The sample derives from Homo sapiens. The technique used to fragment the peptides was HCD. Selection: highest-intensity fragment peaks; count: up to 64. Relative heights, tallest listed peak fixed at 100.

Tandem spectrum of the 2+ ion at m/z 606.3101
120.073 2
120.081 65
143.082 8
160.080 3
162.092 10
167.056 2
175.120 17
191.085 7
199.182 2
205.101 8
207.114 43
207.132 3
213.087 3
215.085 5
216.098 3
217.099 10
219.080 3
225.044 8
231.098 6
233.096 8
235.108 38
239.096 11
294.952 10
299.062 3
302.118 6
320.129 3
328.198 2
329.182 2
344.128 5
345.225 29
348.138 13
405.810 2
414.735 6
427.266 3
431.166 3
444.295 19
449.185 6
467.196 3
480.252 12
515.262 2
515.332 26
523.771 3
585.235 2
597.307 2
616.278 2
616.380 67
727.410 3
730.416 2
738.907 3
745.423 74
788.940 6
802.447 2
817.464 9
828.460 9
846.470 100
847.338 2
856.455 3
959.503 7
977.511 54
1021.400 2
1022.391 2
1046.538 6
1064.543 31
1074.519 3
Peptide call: FSMTETAVGIR
Certainty: 99%
Calculated mass: 1210.6016 Da | Error: +3.3 ppm | Intensity explained: 86% | Bonds covered: 9 of 10 | Species: Homo sapiens | Residues whose order the peaks leave open: G9-I10
Assignments: imm F = 120.081, y1 = 175.120, SM-CO internal = 191.085, MT-CO internal = 205.101, a2 = 207.114, TE-H2O internal = 213.087, MT-H2O internal = 215.085, b2-H2O = 217.099, SM internal = 219.080, TE internal = 231.098, MT internal = 233.096, b2 = 235.108, SMT-H2O internal = 302.118, SMT internal = 320.129, y3-NH3 = 328.198, TAVG internal = 329.182, y3 = 345.225, b3-H2O = 348.138, y8-H2O^2 = 414.735, y4-NH3 = 427.266, y4 = 444.295, b4-H2O = 449.185, b4 = 467.196, y9-H2O^2 = 480.252, y5 = 515.332, y10-H2O^2 = 523.771, parent-H2O^2 = 597.307, y6 = 616.380, y7-H2O = 727.410, y7 = 745.423, y8-H2O = 828.460, y8 = 846.470, y9-H2O = 959.503, y9 = 977.511, y10-H2O = 1046.538, y10 = 1064.543